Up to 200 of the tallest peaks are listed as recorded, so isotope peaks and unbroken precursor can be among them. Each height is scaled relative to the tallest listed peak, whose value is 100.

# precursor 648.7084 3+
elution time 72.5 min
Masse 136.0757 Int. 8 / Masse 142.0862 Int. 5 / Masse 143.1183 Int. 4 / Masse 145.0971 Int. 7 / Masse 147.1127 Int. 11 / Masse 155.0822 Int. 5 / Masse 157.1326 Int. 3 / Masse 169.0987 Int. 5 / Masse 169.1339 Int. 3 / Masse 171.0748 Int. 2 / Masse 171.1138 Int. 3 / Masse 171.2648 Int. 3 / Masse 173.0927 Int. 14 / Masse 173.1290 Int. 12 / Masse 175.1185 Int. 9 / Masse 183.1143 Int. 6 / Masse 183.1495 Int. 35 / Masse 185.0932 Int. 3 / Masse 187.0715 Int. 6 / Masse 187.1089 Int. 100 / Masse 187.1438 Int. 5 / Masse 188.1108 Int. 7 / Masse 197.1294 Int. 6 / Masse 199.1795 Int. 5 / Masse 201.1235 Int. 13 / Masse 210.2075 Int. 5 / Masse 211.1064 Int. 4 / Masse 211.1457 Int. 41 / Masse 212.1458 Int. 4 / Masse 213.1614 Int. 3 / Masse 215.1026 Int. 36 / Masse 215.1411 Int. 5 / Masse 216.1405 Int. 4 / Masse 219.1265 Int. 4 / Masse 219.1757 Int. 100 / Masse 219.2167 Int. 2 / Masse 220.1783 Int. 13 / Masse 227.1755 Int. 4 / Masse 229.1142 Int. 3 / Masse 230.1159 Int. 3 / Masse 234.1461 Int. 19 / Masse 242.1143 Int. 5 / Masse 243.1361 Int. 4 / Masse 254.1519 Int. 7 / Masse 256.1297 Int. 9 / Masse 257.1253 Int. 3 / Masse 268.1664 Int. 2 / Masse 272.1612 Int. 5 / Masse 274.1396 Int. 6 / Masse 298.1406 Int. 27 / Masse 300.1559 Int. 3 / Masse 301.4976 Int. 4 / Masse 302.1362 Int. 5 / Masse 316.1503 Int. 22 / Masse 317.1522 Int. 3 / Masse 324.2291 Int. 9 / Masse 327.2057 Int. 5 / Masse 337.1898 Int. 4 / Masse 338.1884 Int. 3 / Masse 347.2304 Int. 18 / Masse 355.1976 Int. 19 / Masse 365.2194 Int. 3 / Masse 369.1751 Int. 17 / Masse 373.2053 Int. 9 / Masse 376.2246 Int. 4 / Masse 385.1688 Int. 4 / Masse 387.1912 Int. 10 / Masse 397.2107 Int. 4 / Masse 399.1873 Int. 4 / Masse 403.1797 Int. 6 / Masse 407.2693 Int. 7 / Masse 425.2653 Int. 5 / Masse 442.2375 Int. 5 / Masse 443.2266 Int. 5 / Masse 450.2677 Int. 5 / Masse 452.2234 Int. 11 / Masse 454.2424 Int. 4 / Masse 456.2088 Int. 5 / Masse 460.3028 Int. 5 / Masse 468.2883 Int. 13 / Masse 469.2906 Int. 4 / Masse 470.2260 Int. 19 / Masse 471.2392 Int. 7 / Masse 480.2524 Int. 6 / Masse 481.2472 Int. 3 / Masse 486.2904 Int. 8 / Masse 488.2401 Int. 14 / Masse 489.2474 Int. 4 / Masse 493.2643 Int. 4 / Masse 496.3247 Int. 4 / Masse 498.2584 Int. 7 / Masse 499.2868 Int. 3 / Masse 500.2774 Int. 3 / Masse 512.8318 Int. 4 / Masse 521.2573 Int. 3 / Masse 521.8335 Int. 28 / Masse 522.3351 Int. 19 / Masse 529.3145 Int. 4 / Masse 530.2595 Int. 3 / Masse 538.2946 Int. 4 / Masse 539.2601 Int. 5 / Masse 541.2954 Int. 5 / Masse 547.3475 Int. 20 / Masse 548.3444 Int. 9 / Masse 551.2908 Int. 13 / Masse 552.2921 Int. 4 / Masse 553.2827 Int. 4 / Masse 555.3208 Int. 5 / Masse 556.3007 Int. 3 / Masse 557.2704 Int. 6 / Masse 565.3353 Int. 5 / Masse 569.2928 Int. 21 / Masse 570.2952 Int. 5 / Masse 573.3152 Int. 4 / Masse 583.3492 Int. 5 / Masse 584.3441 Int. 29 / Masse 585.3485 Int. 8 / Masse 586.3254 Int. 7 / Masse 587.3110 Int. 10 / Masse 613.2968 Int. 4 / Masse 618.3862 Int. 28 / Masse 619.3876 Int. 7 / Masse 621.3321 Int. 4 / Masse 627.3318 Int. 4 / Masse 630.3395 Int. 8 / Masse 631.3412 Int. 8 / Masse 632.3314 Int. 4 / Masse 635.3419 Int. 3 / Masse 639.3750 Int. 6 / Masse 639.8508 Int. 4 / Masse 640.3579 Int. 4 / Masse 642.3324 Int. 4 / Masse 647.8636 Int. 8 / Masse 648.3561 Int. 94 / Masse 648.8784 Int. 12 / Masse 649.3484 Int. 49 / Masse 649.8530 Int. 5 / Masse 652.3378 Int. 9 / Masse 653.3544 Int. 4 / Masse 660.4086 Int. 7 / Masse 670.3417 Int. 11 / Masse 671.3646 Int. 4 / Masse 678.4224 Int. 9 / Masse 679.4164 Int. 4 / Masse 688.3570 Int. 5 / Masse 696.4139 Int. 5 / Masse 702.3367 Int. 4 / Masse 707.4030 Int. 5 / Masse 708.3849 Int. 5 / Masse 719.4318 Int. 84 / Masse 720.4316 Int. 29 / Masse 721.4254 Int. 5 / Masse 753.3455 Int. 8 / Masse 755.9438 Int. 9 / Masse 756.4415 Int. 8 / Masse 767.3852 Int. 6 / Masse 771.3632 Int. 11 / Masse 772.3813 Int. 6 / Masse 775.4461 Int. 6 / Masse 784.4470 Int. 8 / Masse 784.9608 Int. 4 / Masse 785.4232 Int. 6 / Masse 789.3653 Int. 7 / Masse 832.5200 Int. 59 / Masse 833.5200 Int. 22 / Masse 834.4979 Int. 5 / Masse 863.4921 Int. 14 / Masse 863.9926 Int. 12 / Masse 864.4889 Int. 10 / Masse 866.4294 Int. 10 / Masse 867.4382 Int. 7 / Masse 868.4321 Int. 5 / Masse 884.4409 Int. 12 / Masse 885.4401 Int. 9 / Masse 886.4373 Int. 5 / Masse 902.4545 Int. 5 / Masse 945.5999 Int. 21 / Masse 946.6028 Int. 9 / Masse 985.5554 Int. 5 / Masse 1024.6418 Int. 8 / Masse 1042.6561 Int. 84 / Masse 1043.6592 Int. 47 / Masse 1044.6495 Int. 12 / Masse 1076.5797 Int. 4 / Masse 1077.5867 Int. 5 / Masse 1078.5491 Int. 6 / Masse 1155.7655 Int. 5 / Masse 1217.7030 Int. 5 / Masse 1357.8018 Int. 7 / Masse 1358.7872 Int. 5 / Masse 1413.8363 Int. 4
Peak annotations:
| m/z | ion |
|---|---|
| 145.0971 | TA-CO internal |
| 147.1127 | y1 |
| 155.0822 | TA-H2O internal |
| 173.0927 | TA internal |
| 173.1290 | VT-CO internal |
| 183.1143 | VT-H2O internal |
| 183.1495 | LP-CO internal |
| 187.1089 | a2 |
| 187.1438 | IT-CO internal |
| 188.1108 | a2 13C |
| 197.1294 | IT-H2O internal |
| 199.1795 | LI-CO internal |
| 201.1235 | VT internal |
| 211.1457 | LP internal |
| 215.1026 | b2 |
| 215.1411 | IT internal |
| 227.1755 | LI internal |
| 234.1461 | y2 |
| 254.1519 | VTA-H2O internal |
| 256.1297 | TAT-H2O internal |
| 272.1612 | VTA internal |
| 274.1396 | TAT internal |
| 298.1406 | b3-H2O |
| 302.1362 | VDS internal |
| 316.1503 | b3 |
| 317.1522 | b3 13C |
| 324.2291 | LPL internal |
| 347.2304 | y3 |
| 369.1751 | b4-H2O |
| 387.1912 | b4 |
| 470.2260 | b5-H2O |
| 488.2401 | b5 |
| 489.2474 | b5 13C |
| 512.8318 | y10-H2O^2 |
| 521.8335 | y10^2 |
| 522.3351 | y10^2 13C |
| 547.3475 | y5 |
| 569.2928 | b6-H2O |
| 570.2952 | b6-H2O 13C |
| 583.3492 | PLITAS internal |
| 587.3110 | b6 |
| 618.3862 | y6 |
| 619.3876 | y6 13C |
| 679.4164 | y13^2 |
| 702.3367 | b7 |
| 719.4318 | y7 |
| 720.4316 | y7 13C |
| 771.3632 | b8-H2O |
| 789.3653 | b8 |
| 832.5200 | y8 |
| 833.5200 | y8 13C |
| 884.4409 | b9-H2O |
| 885.4401 | b9-H2O 13C |
| 886.4373 | b9-H2O 13C2 |
| 902.4545 | b9 |
| 945.5999 | y9 |
| 946.6028 | y9 13C |
| 1024.6418 | y10-H2O |
| 1042.6561 | y10 |
| 1043.6592 | y10 13C |
| 1357.8018 | y13 |
Putative IDs:
1) DVTATVDSLPLITASILSK (high)
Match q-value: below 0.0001 | Protein match: Thymidine phosphorylase (TYMP, P19971) | Position in protein: 203-221 | Protein's organism: Homo sapiens | Order not shown by the fragments: D1-V2, S15-I16

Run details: The sample originates from Homo sapiens. Conditions of this sample: material: kidney biopsy, formalin-fixed paraffin-embedded; clinical group: focal segmental glomerulosclerosis (children). Proteolysis was carried out with trypsin. The spectra come from Q Exactive HF, and fragmentation was by HCD.